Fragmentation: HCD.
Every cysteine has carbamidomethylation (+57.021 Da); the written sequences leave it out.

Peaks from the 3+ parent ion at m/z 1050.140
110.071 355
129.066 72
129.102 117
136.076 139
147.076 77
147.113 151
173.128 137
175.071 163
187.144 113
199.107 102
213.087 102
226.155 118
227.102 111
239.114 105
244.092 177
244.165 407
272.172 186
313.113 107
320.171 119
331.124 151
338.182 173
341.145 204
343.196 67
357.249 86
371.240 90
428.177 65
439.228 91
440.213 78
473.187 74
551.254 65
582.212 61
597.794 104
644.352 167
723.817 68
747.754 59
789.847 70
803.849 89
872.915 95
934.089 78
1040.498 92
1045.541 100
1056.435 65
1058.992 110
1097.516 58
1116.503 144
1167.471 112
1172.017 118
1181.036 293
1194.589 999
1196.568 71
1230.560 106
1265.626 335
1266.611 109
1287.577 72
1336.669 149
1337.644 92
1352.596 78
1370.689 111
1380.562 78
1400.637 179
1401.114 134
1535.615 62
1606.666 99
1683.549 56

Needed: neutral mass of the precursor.
That works out to 3147.398 Da: (m/z − 1.00728) × 3.

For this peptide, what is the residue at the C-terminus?
Arginine [R].

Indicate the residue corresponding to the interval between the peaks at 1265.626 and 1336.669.
The gap is 71.043, which matches alanine (A), residue mass 71.037.

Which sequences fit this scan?
SSSSPENVEDSGLDSPSHAAPGPSPDSWVPR
Confidence: very strong

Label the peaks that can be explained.
110.07 (imm. H) | 147.08 (a2) | 175.07 (b2) | 199.11 (PE-CO internal) | 213.09 (PD internal) | 227.10 (PE internal) | 244.09 (b3-H2O) | 272.17 (y2) | 331.12 (b4-H2O) | 341.15 (PEN internal) | 371.24 (y3) | 428.18 (b5-H2O) | 440.21 (PENV internal) | 597.79 (y11^2) | 644.35 (y5) | 872.92 (y17^2) | 1040.50 (y9) | 1058.99 (y21^2) | 1097.52 (y10) | 1116.50 (y22^2) | 1172.02 (y23-H2O^2) | 1181.04 (y23^2) | 1194.59 (y11) | 1230.56 (y24^2) | 1265.63 (y12) | 1287.58 (y25^2) | 1336.67 (y13) | 1380.56 (b28-H2O^2) | 1400.64 (y27^2)

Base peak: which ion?
The ion observed at m/z 1194.589 is y11. It represents the last 11 residues (PGPSPDSWVPR), charge 1+.

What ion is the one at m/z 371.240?
At m/z 371.240 the ion is y3, which denotes the last 3 residues (VPR), charge 1+.